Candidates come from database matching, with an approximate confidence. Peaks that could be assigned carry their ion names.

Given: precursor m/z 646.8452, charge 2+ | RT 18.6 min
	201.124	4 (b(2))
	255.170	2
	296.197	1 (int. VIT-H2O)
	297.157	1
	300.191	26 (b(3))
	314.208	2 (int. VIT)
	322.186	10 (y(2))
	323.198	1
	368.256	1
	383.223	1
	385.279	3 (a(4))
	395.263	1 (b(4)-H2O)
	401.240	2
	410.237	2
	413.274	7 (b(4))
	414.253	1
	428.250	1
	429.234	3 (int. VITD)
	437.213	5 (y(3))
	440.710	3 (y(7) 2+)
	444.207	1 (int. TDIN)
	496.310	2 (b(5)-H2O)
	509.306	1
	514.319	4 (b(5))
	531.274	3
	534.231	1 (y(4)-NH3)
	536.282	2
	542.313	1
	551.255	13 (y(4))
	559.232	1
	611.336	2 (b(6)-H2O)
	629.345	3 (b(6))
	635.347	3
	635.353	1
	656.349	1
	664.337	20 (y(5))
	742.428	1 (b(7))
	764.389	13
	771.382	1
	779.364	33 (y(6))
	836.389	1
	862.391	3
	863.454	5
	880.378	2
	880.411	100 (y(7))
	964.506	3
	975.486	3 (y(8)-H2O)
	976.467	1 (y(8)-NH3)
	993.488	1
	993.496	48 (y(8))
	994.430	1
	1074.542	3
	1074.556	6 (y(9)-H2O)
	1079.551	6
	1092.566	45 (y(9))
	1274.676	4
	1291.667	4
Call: TVVITDINDFR [confident]
Formula: C57H93N15O19 | Monoisotopic mass: 1291.6772 Da | Intensity explained: 82% | Backbone bonds with an ion: 8 of 10 | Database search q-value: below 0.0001 | Protein's organism: Akkermansia muciniphila
Likely interfering peptide: LVNTVEVVDFR [z=2] - b(4) 428.250, y(4) 536.282, y(5) 635.347, y(6) 764.389, y(7) 863.454, y(8) 964.506

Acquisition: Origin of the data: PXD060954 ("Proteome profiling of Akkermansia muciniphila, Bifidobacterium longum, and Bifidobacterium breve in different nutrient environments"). In terms of species, the sample is from Akkermansia muciniphila ATCC BAA-835. Experimental condition: strain: ATCC BAA-835; treatment: monoculture; medium: BHI base medium; material: cell pellet; time: 24 h. Digestion protease: trypsin. Acquired on timsTOF Pro.